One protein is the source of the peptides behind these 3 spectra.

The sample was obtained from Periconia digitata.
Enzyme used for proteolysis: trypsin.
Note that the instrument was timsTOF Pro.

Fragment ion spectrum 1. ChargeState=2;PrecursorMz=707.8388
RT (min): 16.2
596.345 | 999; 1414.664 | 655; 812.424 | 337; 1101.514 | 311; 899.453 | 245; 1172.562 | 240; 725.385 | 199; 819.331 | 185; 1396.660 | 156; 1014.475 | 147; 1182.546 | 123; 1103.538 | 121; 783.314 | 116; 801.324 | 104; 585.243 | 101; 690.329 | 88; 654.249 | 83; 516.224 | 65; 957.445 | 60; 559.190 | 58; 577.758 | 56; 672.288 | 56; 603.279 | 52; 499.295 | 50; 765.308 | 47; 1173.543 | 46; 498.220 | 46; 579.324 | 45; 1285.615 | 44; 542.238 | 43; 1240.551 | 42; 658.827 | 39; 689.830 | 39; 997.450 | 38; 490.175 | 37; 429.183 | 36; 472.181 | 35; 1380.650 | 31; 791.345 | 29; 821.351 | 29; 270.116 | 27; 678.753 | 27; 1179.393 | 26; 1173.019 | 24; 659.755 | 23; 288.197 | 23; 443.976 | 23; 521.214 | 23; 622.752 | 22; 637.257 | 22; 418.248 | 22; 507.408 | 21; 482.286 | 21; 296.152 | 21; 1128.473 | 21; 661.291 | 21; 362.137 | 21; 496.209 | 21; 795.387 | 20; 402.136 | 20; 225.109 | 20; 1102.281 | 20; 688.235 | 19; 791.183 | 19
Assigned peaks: y2 +LR = 288.197 | y4 +PN = 499.295 | y5 +P = 596.345 | y6 +E = 725.385 | y7 +S = 812.424 | y8 +S = 899.453 | y9 +D = 1014.475 | y10 +S = 1101.514 | y11 +A = 1172.562 | y12 +I = 1285.615 | b5 = 516.224 | b8 +SSE = 819.331 | b12 = 1240.551 | y5-NH3 = 579.324 | y7-NH3 = 795.387 | y9-NH3 = 997.450 | b3-H2O = 296.152 | b5-H2O = 498.220 | b6-H2O = 585.243 | b7-H2O = 672.288 | b8-H2O = 801.324 | p = 1414.664
Best match: EIASDSSEPPNLR
Estimated confidence: very strong, 99%

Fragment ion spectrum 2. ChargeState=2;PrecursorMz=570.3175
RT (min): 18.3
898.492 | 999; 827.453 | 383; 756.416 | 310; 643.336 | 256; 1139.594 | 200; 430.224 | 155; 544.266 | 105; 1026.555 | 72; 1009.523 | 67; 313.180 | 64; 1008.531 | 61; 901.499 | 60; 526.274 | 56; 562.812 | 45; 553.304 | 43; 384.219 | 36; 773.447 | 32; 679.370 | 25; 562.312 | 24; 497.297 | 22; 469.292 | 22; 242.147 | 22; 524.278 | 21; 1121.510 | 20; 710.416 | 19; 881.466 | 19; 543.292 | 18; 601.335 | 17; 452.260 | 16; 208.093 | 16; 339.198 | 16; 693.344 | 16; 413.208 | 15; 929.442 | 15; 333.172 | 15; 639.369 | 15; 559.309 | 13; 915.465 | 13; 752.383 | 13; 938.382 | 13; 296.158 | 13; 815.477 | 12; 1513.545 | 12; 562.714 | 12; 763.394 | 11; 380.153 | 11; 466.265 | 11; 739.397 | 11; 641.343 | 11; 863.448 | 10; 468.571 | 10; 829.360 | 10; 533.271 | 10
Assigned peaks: y3 +ADK = 333.172 | y4 +P = 430.224 | y5 +N = 544.266 | y6 +V = 643.336 | y7 +I = 756.416 | y8 +A = 827.453 | y9 +A = 898.492 | y10 +Q = 1026.555 | b2 +LQ = 242.147 | b3 +A = 313.180 | b4 +A = 384.219 | b5 +I = 497.297 | b7 +VN = 710.416 | y7-NH3 = 739.397 | y9-NH3 = 881.466 | y10-H2O = 1008.531 | y10-NH3 = 1009.523 | b3-NH3 = 296.158
Best match: LQAAIVNPADK
Estimated confidence: very strong, 99%

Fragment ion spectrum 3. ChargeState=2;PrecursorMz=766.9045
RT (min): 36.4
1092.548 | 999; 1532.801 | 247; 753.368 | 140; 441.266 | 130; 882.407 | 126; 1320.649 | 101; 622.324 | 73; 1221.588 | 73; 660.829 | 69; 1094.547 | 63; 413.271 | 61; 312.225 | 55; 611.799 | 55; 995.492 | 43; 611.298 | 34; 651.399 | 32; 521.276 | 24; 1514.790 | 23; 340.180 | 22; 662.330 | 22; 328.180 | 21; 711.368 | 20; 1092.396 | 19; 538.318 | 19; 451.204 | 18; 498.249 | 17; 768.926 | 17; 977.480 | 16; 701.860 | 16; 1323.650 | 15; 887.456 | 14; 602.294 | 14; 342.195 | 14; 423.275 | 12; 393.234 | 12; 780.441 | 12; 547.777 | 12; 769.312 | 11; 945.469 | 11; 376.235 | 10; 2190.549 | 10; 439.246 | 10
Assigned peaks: y4 = 521.276 | y5 +T = 622.324 | y6 +M = 753.368 | y7 +E = 882.407 | y8 +L = 995.492 | y8 2+ = 498.249 | y9 +P = 1092.548 | y10 +E = 1221.588 | y10 2+ = 611.298 | y11 +V = 1320.649 | y11 2+ = 660.829 | b3 +IVV = 312.225 | b4 +E = 441.266 | b5 +P = 538.318 | b6 +L = 651.399 | b7 +E = 780.441 | y8-H2O = 977.480 | y10-H2O 2+ = 602.294 | y12-NH3 2+ = 701.860 | a4 = 413.271 | p = 1532.801
Best match: IVVEPLEMTQAFR
Estimated confidence: very strong, 99%

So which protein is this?
NADH:ubiquinone oxidoreductase 30kDa subunit domain-containing protein (PDIGIT_LOCUS3406, A0A9W4XRR6).

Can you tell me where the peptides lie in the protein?
EIASDSSEPPNLR (37-49), LQAAIVNPADK (59-69), IVVEPLEMTQAFR (237-249).

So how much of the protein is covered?
37/289 residues (13%).